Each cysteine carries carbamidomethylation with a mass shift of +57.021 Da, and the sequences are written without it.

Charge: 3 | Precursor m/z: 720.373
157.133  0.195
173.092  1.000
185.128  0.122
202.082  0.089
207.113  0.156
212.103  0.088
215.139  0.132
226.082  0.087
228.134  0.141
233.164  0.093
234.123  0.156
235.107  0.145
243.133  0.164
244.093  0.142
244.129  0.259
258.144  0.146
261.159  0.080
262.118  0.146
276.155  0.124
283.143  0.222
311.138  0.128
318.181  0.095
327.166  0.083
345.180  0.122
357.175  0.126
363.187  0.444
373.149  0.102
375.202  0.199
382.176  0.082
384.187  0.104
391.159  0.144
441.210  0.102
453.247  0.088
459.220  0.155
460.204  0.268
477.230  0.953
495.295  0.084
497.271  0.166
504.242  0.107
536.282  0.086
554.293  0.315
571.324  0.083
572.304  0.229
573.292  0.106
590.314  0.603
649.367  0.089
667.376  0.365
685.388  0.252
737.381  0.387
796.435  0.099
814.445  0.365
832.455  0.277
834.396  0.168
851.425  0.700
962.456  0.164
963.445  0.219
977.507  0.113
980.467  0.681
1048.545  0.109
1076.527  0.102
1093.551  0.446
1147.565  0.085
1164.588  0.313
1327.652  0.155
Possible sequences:
1) TAATGLGLFYALENFINSEK 98%
Formula: C99H151N23O31 | Calculated mass: 2158.0946 Da | Matched intensity: 95% | Bond coverage: 15 of 19 | Protein match: Glutamate dehydrogenase (A0A068Y8H1) | Organism: Echinococcus multilocularis | Observed mass: 2158.097 Da | Order not fixed by the main ion series: T1-A2, G5-G7, E19-K20
Explained peaks: [(276.155, "y2"), (363.187, "y3"), (477.230, "y4"), (590.314, "y5"), (737.381, "y6"), (851.425, "y7"), (980.467, "y8"), (1093.551, "y9"), (1164.588, "y10"), (1327.652, "y11"), (173.092, "b2"), (244.129, "b3"), (345.180, "b4"), (572.304, "b7"), (685.388, "b8"), (832.455, "b9"), (258.144, "y2-H2O"), (459.220, "y4-H2O"), (460.204, "y4-NH3"), (573.292, "y5-NH3"), (834.396, "y7-NH3"), (962.456, "y8-H2O"), (963.445, "y8-NH3"), (1076.527, "y9-NH3"), (1147.565, "y10-NH3"), (327.166, "b4-H2O"), (384.187, "b5-H2O"), (497.271, "b6-H2O"), (554.293, "b7-H2O"), (667.376, "b8-H2O"), (814.445, "b9-H2O"), (977.507, "b10-H2O"), (1048.545, "b11-H2O"), (157.133, "internal AL-CO"), (185.128, "internal AL"), (202.082, "internal NS"), (207.113, "internal YA-CO"), (215.139, "internal LE-CO"), (226.082, "internal EN-H2O"), (228.134, "internal IN"), (233.164, "internal LF-CO"), (234.123, "internal NF-CO"), (235.107, "internal YA"), (243.133, "internal LE"), (244.093, "internal EN"), (261.159, "internal LF"), (262.118, "internal NF"), (283.143, "internal FY-CO"), (311.138, "internal FY"), (318.181, "internal GLF"), (357.175, "internal LEN"), (373.149, "internal ENF-H2O"), (375.202, "internal NFI"), (382.176, "internal FYA"), (391.159, "internal ENF"), (504.242, "internal LENF")]

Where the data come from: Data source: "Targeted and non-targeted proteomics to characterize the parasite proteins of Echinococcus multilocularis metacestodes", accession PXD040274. In terms of species, the sample is from Echinococcus multilocularis. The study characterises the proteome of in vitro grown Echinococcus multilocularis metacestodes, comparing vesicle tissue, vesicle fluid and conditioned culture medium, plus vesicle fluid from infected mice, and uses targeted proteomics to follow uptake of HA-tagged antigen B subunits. Enzyme: trypsin. Note that fragmentation was by HCD.